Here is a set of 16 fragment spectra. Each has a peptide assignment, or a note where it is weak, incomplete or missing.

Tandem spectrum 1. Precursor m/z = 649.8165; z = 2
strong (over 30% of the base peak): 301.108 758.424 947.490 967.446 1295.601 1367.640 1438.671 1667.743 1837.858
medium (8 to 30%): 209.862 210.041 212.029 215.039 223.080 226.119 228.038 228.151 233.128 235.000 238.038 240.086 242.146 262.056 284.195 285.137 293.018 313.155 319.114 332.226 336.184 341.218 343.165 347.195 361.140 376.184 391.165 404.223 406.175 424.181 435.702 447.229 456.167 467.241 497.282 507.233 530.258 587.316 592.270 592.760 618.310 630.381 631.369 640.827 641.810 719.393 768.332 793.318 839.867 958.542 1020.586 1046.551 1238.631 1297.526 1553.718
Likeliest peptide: LGDFM[+15.9949]VIC[+57.0215]TAR 60% / something else 40%
Labelled peaks: 507.233: y4, 719.393: y6 +VI

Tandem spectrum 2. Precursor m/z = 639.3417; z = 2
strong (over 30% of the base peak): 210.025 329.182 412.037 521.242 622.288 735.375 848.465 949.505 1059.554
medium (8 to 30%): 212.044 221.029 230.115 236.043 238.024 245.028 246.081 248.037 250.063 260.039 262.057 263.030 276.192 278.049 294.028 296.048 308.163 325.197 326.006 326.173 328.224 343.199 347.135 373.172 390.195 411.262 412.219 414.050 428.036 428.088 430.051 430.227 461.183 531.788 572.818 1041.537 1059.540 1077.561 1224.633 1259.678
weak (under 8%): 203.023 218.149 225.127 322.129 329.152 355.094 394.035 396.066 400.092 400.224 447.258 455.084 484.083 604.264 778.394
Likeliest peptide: SLQTLLTMNEK 99%
Labelled peaks: 390.195: y3 +NEK, 521.242: y4 +M, 622.288: y5 +T, 735.375: y6 +L, 848.465: y7 +L, 949.505: y8 +T, 1077.561: y9 +Q, 329.182: b3 +SLQ, 430.227: b4 +T, 373.172: y3-NH3, 1059.554: y9-H2O, 412.219: b4-H2O, 230.115: int. QT, 328.224: int. TLL, 343.199: int. LQT

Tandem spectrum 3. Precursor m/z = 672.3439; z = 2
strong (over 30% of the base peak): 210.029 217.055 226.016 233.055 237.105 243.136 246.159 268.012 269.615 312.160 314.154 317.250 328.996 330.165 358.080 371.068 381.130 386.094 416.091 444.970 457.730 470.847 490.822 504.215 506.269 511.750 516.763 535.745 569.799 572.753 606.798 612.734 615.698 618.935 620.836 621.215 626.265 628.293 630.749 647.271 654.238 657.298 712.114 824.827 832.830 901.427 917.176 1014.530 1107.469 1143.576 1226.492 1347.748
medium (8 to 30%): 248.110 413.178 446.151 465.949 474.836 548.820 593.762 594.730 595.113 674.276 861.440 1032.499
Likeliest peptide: LSELEGDEPKAR 90%
Labelled peaks: 246.159: y2 +AR, 1014.530: y9, 1143.576: y10 +E, 330.165: b3 +LSE, 606.798: y11-H2O 2+, 312.160: b3-H2O

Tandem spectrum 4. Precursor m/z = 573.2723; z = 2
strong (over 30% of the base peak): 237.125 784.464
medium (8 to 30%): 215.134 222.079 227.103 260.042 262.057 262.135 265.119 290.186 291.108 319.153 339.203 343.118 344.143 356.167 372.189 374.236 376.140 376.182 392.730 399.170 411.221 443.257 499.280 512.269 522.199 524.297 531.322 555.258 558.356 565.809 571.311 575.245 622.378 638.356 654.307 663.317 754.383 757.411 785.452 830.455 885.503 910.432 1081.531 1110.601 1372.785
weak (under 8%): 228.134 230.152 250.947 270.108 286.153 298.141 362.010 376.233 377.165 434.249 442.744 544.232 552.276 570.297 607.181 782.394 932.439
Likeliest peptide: AM[+15.9949]QFIYNDK 80% / something else 20%
Labelled peaks: 262.135: y2 +DK, 376.182: y3 +N, 910.432: y7-NH3

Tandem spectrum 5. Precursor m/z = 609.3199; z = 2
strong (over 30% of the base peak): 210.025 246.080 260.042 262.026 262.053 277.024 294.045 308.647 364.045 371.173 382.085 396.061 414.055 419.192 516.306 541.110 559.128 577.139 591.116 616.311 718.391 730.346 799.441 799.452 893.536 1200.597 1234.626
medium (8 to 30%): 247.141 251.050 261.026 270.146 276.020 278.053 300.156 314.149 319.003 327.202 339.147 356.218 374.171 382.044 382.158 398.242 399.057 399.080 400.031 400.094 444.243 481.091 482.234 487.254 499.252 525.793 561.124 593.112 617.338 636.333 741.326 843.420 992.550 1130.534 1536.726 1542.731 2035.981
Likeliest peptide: LSMSPWGQLAK 60% / something else 40%
Labelled peaks: 516.306: y5, 799.441: y7 +PW, 419.192: b4, 314.149: b3-H2O, 741.326: b7-H2O

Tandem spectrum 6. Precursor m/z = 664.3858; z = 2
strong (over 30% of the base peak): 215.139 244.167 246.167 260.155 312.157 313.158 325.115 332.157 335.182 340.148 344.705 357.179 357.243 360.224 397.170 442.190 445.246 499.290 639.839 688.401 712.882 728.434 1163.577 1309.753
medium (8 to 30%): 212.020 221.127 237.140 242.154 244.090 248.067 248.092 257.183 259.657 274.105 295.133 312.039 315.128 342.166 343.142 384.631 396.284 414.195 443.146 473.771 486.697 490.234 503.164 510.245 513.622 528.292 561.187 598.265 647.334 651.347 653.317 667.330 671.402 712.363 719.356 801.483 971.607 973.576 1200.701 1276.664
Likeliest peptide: QDLGLLPAYIPK 99%
Labelled peaks: 244.167: y2 +PK, 357.243: y3 +I, 688.401: y6 +PAY, 344.705: y6 2+, 801.483: y7 +L, 971.607: y9 +GL, 244.090: b2 +QD, 357.179: b3 +L, 414.195: b4 +G, 340.148: b3-NH3, 397.170: b4-NH3, 332.157: int. PAY, 445.246: int. LPAY

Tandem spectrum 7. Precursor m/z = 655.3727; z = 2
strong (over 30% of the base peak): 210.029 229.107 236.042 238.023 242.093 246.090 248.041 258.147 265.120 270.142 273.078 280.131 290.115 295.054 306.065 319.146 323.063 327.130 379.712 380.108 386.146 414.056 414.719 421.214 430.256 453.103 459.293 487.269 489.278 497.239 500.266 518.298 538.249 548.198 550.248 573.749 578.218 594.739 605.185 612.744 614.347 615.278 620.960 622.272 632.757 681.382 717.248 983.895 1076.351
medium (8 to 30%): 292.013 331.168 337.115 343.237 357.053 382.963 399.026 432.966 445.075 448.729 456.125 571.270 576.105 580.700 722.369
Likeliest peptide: KELEPVPPVSKS 90%
Labelled peaks: 614.347: y6, 258.147: b2 +KE, 500.266: b4 +LE, 518.298: y10-NH3 2+, 343.237: a3

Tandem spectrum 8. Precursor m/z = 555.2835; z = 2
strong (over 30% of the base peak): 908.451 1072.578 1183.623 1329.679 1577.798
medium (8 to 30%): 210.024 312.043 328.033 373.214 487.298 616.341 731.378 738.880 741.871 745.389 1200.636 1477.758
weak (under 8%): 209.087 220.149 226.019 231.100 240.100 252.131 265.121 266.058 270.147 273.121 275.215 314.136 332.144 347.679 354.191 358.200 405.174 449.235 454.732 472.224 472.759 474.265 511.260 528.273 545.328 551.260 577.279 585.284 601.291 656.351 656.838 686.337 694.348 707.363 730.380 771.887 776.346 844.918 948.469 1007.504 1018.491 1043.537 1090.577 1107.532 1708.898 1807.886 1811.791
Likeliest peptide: DQIVTFMQK 60% / something else 40%
Labelled peaks: nothing assigned

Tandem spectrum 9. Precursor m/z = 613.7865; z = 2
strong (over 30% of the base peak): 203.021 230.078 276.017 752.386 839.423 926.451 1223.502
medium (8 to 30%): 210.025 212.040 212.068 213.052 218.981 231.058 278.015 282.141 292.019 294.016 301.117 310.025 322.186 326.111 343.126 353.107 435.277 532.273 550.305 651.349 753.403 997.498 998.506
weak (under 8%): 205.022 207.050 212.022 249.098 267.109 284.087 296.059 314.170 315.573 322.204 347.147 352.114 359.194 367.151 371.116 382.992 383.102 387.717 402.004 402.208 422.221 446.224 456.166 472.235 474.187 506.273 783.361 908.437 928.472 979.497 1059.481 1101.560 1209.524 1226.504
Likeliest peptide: DNASSTTDIFR 99%
Labelled peaks: 322.186: y2 +FR, 435.277: y3 +I, 550.305: y4 +D, 651.349: y5 +T, 752.386: y6 +T, 839.423: y7 +S, 926.451: y8 +S, 997.498: y9 +A, 230.078: b2 +DN, 301.117: b3 +A, 908.437: y8-H2O, 979.497: y9-H2O, 212.068: b2-H2O, 213.052: b2-NH3, 284.087: b3-NH3, 371.116: b4-NH3, 998.506: y9 13C

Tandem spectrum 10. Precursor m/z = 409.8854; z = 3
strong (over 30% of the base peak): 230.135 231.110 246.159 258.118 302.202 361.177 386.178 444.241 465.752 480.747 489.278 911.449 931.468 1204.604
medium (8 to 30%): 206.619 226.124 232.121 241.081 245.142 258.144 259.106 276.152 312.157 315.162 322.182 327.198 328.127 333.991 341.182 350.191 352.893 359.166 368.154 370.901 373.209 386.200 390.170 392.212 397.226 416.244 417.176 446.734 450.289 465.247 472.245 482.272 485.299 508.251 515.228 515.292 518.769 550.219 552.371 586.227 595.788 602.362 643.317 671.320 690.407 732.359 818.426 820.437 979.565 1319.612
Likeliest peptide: LAHGEYIAPEK 90%
Labelled peaks: 276.152: y2 +EK, 373.209: y3 +P, 444.241: y4 +A, 322.182: b3 +LAH, 508.251: b5 +GE, 671.320: b6 +Y, 258.144: y2-H2O, 643.317: a6

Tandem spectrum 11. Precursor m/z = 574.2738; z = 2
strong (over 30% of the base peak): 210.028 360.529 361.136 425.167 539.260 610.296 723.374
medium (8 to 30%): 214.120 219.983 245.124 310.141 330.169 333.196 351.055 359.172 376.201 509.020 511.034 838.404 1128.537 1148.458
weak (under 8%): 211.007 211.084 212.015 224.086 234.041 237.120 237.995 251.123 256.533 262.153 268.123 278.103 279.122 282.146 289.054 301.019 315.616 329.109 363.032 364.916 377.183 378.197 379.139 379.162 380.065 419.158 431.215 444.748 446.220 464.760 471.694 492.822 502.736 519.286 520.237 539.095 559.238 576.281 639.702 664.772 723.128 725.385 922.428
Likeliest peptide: [-17.0265]-QPTDLAYNSR 99%
Labelled peaks: 262.153: y2 +SR, 376.201: y3 +N, 539.260: y4 +Y, 610.296: y5 +A, 723.374: y6 +L, 838.404: y7 +D, 310.141: b3 +[-17.0265]-QPT, 425.167: b4 +D, 245.124: y2-NH3, 359.172: y3-NH3, 922.428: y8-NH3, 520.237: b5-H2O, 282.146: a3, 330.169: int. TDL

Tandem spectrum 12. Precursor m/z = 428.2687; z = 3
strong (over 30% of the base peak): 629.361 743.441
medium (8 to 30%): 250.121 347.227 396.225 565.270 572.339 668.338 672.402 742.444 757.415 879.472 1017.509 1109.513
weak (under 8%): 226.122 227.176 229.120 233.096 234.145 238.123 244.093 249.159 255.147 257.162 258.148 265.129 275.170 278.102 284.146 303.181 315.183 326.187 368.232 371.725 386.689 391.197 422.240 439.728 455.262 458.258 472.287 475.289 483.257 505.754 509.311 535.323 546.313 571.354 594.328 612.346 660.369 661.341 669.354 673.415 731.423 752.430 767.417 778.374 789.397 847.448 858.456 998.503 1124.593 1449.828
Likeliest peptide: QLGPLYPILLR 60% / something else 40%
Labelled peaks: 396.225: b4, 509.311: b5 +L, 368.232: a4

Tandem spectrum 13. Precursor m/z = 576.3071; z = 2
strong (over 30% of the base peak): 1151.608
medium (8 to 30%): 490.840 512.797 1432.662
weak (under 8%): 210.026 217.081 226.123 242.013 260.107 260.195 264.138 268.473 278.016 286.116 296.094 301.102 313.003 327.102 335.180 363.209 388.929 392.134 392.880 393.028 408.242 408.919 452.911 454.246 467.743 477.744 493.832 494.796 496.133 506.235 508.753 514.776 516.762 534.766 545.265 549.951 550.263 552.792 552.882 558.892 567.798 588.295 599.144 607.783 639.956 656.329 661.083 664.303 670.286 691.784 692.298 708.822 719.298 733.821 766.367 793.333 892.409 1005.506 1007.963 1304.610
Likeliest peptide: RAYDGETVIK 90%
Labelled peaks: 260.195: y2 +IK, 506.235: b4, 692.298: b6 +GE, 793.333: b7 +T, 892.409: b8 +V, 1005.506: b9 +I, 363.209: a3, 664.303: a6, 567.798: precursor-NH3 2+

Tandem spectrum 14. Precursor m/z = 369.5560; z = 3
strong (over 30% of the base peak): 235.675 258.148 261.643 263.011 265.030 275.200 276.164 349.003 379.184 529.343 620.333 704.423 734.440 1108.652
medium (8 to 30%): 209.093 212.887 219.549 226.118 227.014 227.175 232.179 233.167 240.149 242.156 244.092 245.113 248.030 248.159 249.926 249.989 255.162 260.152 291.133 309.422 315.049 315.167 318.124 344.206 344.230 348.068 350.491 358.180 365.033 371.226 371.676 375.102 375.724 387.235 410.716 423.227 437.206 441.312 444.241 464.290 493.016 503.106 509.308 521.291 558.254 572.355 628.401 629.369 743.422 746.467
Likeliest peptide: LLFITDKTR 90%
Labelled peaks: 276.164: y2 +TR, 260.152: y4 2+ +DK, 620.333: y5 +T, 227.175: b2 +LL, 387.235: y3-NH3

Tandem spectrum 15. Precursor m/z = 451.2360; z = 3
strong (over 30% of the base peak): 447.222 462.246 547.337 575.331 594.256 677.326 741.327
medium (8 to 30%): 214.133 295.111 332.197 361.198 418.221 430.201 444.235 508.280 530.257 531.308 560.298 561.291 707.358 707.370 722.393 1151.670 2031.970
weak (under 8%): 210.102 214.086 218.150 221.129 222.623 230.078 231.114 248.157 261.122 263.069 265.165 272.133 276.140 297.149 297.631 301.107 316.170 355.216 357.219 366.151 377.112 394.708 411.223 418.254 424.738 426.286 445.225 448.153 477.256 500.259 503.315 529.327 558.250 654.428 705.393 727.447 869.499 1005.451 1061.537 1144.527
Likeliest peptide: NGVGAFVFPC[+57.0215]RK 90%
Labelled peaks: 560.298: y4, 707.370: y5 +F, 477.256: y7 2+ +FV, 445.225: precursor-H2O 3+

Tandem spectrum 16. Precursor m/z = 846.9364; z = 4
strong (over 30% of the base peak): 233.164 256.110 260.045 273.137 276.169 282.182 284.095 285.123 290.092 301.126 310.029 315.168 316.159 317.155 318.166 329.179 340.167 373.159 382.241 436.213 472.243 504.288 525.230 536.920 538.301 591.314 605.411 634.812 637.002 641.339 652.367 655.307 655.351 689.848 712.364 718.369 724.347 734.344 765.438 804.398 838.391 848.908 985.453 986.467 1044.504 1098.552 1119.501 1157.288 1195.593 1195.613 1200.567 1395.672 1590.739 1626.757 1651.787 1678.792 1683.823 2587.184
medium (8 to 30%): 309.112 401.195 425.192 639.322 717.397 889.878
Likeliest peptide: NWTNTTHTAQLQQTAVPLALPIFNFDDISK 90%
Labelled peaks: 724.347: y6, 838.391: y7 +N, 985.453: y8 +F, 1098.552: y9 +I, 1195.593: y10 +P, 301.126: b2 +NW, 634.812: b11 2+, 848.908: b15 2+, 1678.792: b15-H2O, 273.137: a2

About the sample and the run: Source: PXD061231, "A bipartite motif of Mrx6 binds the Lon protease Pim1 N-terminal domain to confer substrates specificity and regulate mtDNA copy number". Organism: Saccharomyces cerevisiae. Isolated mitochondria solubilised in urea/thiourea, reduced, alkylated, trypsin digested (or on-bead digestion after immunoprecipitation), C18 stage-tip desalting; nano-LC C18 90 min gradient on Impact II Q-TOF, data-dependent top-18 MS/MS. Proteins were subjected to digestion with trypsin. The experiment used impact II as its mass spectrometer. Where isotope peaks gave a fragment's charge, it was converted to its singly charged m/z.